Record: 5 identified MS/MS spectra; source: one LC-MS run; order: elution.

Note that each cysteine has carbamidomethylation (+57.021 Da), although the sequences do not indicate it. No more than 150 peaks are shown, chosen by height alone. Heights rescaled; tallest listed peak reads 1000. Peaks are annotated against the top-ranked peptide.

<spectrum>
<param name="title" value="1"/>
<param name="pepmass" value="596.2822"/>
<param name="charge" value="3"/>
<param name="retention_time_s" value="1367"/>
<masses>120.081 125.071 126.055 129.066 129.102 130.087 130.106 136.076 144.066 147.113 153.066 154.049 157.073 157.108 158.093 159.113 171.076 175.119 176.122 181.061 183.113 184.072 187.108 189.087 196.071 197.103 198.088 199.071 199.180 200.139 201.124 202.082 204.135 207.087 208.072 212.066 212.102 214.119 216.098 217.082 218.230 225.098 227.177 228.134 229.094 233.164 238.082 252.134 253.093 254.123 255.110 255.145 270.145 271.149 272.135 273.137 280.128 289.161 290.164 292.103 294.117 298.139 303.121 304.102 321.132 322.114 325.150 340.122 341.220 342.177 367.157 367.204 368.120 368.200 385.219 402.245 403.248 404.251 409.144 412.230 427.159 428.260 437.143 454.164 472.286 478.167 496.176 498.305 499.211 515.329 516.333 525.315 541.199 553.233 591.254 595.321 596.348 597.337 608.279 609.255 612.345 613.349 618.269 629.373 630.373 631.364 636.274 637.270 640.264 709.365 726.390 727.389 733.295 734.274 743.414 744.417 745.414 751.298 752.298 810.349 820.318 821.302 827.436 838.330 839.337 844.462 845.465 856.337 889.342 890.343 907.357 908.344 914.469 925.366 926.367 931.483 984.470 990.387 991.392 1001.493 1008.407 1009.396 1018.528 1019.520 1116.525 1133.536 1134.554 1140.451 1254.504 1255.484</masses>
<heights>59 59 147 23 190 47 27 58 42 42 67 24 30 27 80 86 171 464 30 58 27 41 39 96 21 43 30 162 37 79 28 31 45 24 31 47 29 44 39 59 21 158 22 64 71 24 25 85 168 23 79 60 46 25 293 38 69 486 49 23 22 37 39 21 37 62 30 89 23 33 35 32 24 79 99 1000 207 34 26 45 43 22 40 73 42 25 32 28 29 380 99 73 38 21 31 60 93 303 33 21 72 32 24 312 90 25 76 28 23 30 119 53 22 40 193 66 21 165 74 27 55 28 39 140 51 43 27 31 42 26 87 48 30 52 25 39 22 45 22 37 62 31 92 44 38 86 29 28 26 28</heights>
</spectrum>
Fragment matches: y1 = 175.119 | y2 = 289.161 | y3 = 402.245 | y4 = 515.329 | y5 = 629.373 | y6 = 743.414 | y7 = 844.462 | y9 = 1018.528 | b2 = 217.082 | b8 = 856.337 | y1-H2O = 157.108 | y1-NH3 = 158.093 | y2-H2O = 271.149 | y2-NH3 = 272.135 | y3-NH3 = 385.219 | y4-NH3 = 498.305 | y5-NH3 = 612.345 | y6-NH3 = 726.390 | y7-NH3 = 827.436 | y8-NH3 = 914.469 | y9-NH3 = 1001.493 | y10-NH3 = 1116.525 | b2-H2O = 199.071 | b3-H2O = 298.139 | b5-H2O = 499.211 | b6-H2O = 636.274 | b7-H2O = 751.298 | b8-H2O = 838.330 | b9-H2O = 925.366 | b11-H2O = 1140.451 | b12-H2O = 1254.504 | b12-NH3 = 1255.484 | a2 = 189.087 | internal SV-CO = 159.113 | internal NS-H2O = 184.072 | internal SV = 187.108 | internal SH-CO = 197.103 | internal TN-H2O = 198.088 | internal LI-CO = 199.180 | internal NL-CO = 200.139 | internal NS = 202.082 | internal SH-H2O = 207.087 | internal VN = 214.119 | internal TN = 216.098 | internal SH = 225.098 | internal LI = 227.177 | internal NL = 228.134 | internal NN = 229.094 | internal HD = 253.093 | internal SHD-H2O = 322.114 | internal SHD = 340.122 | internal NLI = 341.220 | internal NNL = 342.177 | internal SHDS = 427.159 | internal NSHD = 454.164 | y1 iso1 = 176.122 | y2-NH3 iso1 = 273.137 | y2 iso1 = 290.164 | y3 iso1 = 403.248 | y3 iso2 = 404.251 | y4 iso1 = 516.333 | y5-NH3 iso1 = 613.349 | y5 iso1 = 630.373 | y6-NH3 iso1 = 727.389 | y6 iso1 = 744.417 | y6 iso2 = 745.414 | b7-H2O iso1 = 752.298 | b8-H2O iso1 = 839.337 | y7 iso1 = 845.465 | b9-H2O iso1 = 926.367
Best hit: ESVNSHDSSTNNLINR (99%)
Mass error: +0.3 ppm
Matched intensity: 65%

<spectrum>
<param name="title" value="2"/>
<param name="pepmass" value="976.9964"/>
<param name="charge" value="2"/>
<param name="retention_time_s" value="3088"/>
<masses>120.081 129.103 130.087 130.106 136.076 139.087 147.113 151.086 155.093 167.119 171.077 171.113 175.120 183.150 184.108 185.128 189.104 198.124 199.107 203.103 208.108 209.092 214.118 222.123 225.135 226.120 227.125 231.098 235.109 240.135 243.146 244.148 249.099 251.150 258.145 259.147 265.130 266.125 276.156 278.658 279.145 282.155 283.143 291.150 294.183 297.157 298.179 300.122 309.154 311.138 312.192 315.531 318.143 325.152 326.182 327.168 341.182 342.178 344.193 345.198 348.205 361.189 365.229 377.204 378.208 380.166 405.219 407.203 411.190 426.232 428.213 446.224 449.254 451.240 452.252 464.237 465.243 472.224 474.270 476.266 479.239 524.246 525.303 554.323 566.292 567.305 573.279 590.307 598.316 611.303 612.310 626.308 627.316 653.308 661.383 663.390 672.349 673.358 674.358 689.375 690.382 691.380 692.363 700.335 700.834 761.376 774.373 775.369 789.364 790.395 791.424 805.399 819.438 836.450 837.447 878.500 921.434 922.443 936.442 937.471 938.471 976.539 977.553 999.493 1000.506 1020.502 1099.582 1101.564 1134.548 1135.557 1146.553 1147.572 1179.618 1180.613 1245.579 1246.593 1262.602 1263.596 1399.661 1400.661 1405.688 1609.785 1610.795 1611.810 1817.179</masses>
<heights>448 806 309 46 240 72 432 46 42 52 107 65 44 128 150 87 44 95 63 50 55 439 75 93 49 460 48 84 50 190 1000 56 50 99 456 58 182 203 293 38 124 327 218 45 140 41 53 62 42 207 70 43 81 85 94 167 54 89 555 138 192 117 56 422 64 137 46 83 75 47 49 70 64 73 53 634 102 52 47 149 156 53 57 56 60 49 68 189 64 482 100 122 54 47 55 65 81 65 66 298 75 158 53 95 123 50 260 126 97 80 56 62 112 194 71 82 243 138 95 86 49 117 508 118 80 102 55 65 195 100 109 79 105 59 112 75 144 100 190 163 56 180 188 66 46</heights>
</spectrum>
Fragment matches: y1 = 147.113 | y2 = 276.156 | y3 = 377.204 | y4 = 464.237 | y5 = 611.303 | y6 = 774.373 | y7 = 921.434 | y8 = 1020.502 | y9 = 1134.548 | y10 = 1262.602 | y11 = 1399.661 | y11(2+) = 700.335 | y13 = 1609.785 | y13(2+) = 805.399 | b2 = 243.146 | b3 = 344.193 | b5 = 554.323 | b6 = 691.380 | b7 = 819.438 | b10 = 1179.618 | b10(2+) = 590.307 | y1-H2O = 129.103 | y1-NH3 = 130.087 | y2-H2O = 258.145 | y4-H2O = 446.224 | y10-NH3 = 1245.579 | b2-H2O = 225.135 | b2-NH3 = 226.120 | b3-H2O = 326.182 | b3-NH3 = 327.168 | b6-NH3 = 674.358 | a6 = 663.390 | internal TP-CO = 171.113 | internal TP = 199.107 | internal TE-CO = 203.103 | internal NV = 214.118 | internal TE = 231.098 | internal FS = 235.109 | internal IH = 251.150 | internal HQ = 266.125 | internal FY-CO = 283.143 | internal TPI-H2O = 294.183 | internal FY = 311.138 | internal TPI = 312.192 | internal QNV = 342.178 | internal PIH = 348.205 | internal NVF = 361.189 | internal HQN = 380.166 | internal NVFY = 524.246 | internal PIHQNV = 689.375 | imm(F) = 120.081 | imm(Y) = 136.076 | y1-H2O iso1 = 130.106 | b2-NH3 iso1 = 227.125 | b2 iso1 = 244.148 | y2-H2O iso1 = 259.147 | b3 iso1 = 345.198 | y3 iso1 = 378.208 | y4 iso1 = 465.243 | y5 iso1 = 612.310 | internal PIHQNV iso1 = 690.382 | y11(2+) iso1 = 700.834 | y7 iso1 = 922.443 | y9 iso1 = 1135.557 | b10 iso1 = 1180.613 | y10 iso1 = 1263.596 | y11 iso1 = 1400.661 | y13 iso1 = 1610.795 | y13 iso2 = 1611.810
Best hit: NKTPIHQNVFYFSTEK (99%)
Mass error: -0.5 ppm
Matched intensity: 66%

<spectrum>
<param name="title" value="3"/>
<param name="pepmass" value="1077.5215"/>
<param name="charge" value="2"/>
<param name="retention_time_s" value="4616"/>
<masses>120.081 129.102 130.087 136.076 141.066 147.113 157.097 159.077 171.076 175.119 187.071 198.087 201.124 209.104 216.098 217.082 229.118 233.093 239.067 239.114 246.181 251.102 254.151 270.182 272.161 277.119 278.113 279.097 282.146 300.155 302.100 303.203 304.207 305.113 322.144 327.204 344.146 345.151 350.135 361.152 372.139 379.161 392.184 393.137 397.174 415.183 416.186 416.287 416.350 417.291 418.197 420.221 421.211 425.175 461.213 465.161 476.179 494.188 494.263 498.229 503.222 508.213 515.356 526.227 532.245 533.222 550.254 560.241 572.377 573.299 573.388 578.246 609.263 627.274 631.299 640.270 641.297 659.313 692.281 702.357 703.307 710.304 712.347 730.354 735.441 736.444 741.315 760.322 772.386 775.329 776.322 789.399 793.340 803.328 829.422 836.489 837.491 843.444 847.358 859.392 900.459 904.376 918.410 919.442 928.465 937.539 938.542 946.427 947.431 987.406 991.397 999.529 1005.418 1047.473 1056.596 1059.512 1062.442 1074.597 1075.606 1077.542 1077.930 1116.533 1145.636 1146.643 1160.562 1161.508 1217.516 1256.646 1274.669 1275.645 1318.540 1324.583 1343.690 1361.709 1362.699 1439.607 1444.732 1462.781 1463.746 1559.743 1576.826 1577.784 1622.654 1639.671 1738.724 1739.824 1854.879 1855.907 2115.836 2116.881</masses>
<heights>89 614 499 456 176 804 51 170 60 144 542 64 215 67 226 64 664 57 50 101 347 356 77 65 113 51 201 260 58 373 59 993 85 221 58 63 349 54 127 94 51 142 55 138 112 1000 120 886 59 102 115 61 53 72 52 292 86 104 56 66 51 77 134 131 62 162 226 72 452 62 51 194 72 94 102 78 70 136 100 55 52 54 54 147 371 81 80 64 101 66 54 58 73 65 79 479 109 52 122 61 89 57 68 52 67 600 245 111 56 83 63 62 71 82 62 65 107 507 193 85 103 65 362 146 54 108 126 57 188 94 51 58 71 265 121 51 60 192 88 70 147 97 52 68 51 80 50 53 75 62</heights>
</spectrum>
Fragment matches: y1 = 147.113 | y2 = 246.181 | y3 = 303.203 | y4 = 416.287 | y5 = 515.356 | y6 = 572.377 | y7 = 735.441 | y8 = 836.489 | y9 = 937.539 | y10 = 1074.597 | y11 = 1145.636 | y12 = 1274.669 | y13 = 1361.709 | y17 = 1854.879 | b2 = 187.071 | b3 = 300.155 | b4 = 415.183 | b5 = 578.246 | b7 = 793.340 | b11 = 1217.516 | b11(2+) = 609.263 | b13(2+) = 710.304 | y1-H2O = 129.102 | y1-NH3 = 130.087 | y13-H2O = 1343.690 | y14-H2O = 1444.732 | y17-NH3(2+) = 919.442 | b3-H2O = 282.146 | b4-H2O = 397.174 | b5-H2O = 560.241 | b7-H2O = 775.329 | b9-H2O = 991.397 | b10-H2O = 1062.442 | b15-NH3 = 1622.654 | b18-NH3(2+) = 946.427 | a2 = 159.077 | a3 = 272.161 | a5 = 550.254 | internal GV = 157.097 | internal NT-H2O = 198.087 | internal DI-CO = 201.124 | internal AH = 209.104 | internal NT = 216.098 | internal SE = 217.082 | internal DI = 229.118 | internal HT = 239.114 | internal DY-CO = 251.102 | internal GVL = 270.182 | internal YN = 278.113 | internal DY = 279.097 | internal GVLG = 327.204 | internal DID = 344.146 | internal YNT-H2O = 361.152 | internal YNT = 379.161 | internal IDY = 392.184 | internal TYGV = 421.211 | internal SEAH = 425.175 | internal DYNT = 494.188 | internal HTTY = 503.222 | imm(Y) = 136.076 | y3 iso1 = 304.207 | internal DID iso1 = 345.151 | b4 iso1 = 416.186 | y4 iso1 = 417.291 | y7 iso1 = 736.444 | y8 iso1 = 837.491 | y9 iso1 = 938.542 | y10 iso1 = 1075.606 | y11 iso1 = 1146.643
Best hit: ADIDYNTSEAHTTYGVLGVK (99%)
Mass error: +0.4 ppm
Matched intensity: 70%

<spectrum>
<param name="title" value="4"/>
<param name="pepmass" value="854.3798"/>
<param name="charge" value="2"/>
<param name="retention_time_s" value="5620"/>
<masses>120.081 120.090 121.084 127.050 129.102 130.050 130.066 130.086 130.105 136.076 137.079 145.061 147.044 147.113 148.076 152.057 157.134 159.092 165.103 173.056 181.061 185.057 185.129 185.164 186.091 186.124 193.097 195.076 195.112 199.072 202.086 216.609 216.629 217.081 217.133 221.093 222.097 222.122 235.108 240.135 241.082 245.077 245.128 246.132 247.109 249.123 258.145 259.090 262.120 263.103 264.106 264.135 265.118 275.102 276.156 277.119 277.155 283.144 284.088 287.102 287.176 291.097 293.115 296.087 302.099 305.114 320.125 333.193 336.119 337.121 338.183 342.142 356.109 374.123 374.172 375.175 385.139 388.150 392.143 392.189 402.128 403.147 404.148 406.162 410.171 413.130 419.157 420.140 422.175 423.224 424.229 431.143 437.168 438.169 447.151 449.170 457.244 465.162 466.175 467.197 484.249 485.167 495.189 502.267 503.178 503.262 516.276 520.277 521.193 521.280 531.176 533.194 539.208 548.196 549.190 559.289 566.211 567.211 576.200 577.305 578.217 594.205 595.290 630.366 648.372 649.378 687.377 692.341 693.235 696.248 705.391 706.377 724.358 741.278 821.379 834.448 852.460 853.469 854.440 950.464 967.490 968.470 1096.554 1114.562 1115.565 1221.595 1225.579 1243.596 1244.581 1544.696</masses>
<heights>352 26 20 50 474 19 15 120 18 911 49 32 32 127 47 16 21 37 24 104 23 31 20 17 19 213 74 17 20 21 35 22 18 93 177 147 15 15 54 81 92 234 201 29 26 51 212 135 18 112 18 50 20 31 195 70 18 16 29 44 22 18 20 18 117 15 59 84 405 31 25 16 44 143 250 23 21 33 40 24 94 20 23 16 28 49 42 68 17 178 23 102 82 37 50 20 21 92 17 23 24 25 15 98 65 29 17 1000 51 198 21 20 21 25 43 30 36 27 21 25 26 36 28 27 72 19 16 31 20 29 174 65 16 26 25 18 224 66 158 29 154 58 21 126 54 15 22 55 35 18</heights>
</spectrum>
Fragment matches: y1 = 147.113 | y2 = 276.156 | y3 = 423.224 | y4 = 520.277 | y5 = 648.372 | y6 = 705.391 | y7 = 852.460 | y8 = 967.490 | y8(2+) = 484.249 | y9 = 1114.562 | y10 = 1243.596 | y13 = 1544.696 | b2 = 221.093 | b3 = 336.119 | b4 = 465.162 | b5 = 594.205 | b6 = 741.278 | y1-H2O = 129.102 | y1-NH3 = 130.086 | y2-H2O = 258.145 | y4-H2O = 502.267 | y5-H2O = 630.366 | y6-H2O = 687.377 | y7-H2O = 834.448 | y8-NH3 = 950.464 | y9-H2O = 1096.554 | y10-H2O = 1225.579 | b4-H2O = 447.151 | b5-H2O = 576.200 | a2 = 193.097 | a4 = 437.168 | a5 = 566.211 | internal GD-CO = 145.061 | internal GD = 173.056 | internal GK = 186.124 | internal DE-CO = 217.081 | internal PF-CO = 217.133 | internal FD-CO = 235.108 | internal DE = 245.077 | internal PF = 245.128 | internal EF-CO = 249.123 | internal FD = 263.103 | internal EF = 277.119 | internal GDE-H2O = 284.088 | internal GDE = 302.099 | internal DFG = 320.125 | internal FGK = 333.193 | internal DEE-H2O = 356.109 | internal DEE = 374.123 | internal PFE = 374.172 | internal EEF-H2O = 388.150 | internal EFD = 392.143 | internal EEF = 406.162 | internal FDF = 410.171 | internal GDEE = 431.143 | imm(F) = 120.081 | imm(Y) = 136.076 | imm(F) iso1 = 121.084 | imm(Y) iso1 = 137.079 | b2 iso1 = 222.097 | internal PF iso1 = 246.132 | internal FD iso1 = 264.106 | b3 iso1 = 337.121 | internal PFE iso1 = 375.175 | y3 iso1 = 424.229 | a4 iso1 = 438.169 | y4 iso1 = 521.280 | a5 iso1 = 567.211 | y5 iso1 = 649.378 | y7 iso1 = 853.469 | y9 iso1 = 1115.565
Best hit: YGDEEFDFGKPFEK (99%)
Mass error: -0.8 ppm
Matched intensity: 77%

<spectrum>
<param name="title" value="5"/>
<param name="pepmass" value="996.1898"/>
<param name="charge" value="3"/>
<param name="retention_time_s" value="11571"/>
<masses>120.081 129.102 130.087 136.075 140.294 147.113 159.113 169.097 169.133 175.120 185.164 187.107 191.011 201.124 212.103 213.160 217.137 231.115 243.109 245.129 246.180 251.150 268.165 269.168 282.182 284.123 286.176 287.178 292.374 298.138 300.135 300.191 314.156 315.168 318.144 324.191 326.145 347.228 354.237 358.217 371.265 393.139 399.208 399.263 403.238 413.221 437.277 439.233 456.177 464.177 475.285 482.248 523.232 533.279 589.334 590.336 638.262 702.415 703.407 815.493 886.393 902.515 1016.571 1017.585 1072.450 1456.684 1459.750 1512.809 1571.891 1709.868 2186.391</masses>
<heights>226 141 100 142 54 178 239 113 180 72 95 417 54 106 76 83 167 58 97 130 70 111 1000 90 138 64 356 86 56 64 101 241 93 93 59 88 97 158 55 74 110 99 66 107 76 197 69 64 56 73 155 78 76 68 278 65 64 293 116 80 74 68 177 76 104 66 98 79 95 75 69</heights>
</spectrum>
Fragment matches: y1 = 147.113 | y2 = 246.180 | y3 = 347.228 | y4 = 475.285 | y5 = 589.334 | y6 = 702.415 | y7 = 815.493 | y8 = 902.515 | y9 = 1016.571 | b2 = 187.107 | b3 = 286.176 | b4 = 399.263 | y1-H2O = 129.102 | y1-NH3 = 130.087 | b2-H2O = 169.097 | b3-H2O = 268.165 | a2 = 159.113 | a4 = 371.265 | internal VL-CO = 185.164 | internal SI = 201.124 | internal VL = 213.160 | internal LM-CO = 217.137 | internal NQ = 243.109 | internal LM = 245.129 | internal HL = 251.150 | internal SVL-H2O = 282.182 | internal SVL = 300.191 | internal INS = 315.168 | internal YND = 393.139 | internal YNDA = 464.177 | imm(Y) = 136.075 | b3-H2O iso1 = 269.168 | b3 iso1 = 287.178 | y5 iso1 = 590.336
Best hit: VSVLMSVYNDAVHLEEAINSILNQTVK (99%)
Mass error: -0.2 ppm
Matched intensity: 65%

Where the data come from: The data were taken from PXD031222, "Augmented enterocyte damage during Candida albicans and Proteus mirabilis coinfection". The study's record names Candida albicans and Proteus mirabilis HI4320. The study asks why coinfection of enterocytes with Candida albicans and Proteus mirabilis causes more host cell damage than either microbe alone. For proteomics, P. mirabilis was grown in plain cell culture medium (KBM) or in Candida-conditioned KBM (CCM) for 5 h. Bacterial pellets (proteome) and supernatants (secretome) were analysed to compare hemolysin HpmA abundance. The sample: strain: HI4320; medium: KBM cell culture medium; treatment: none (unconditioned medium); time: 5 h. The digest was prepared with trypsin. The instrument used was Q Exactive HF.